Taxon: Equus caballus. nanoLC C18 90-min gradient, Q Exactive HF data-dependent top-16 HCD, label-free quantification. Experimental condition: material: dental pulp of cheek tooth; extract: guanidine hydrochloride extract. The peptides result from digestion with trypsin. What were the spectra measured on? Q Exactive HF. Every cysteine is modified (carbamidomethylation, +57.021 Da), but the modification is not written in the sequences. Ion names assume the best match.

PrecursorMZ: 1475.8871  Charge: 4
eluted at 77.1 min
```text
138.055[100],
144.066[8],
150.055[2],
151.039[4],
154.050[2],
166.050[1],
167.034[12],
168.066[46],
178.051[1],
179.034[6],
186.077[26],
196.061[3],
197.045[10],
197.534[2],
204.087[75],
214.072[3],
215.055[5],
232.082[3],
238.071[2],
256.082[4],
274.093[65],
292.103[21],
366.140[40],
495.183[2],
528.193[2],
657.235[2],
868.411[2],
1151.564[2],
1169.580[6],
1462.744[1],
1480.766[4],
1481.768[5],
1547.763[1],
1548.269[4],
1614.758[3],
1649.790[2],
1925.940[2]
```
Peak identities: -
Putative peptide: no peptide assigned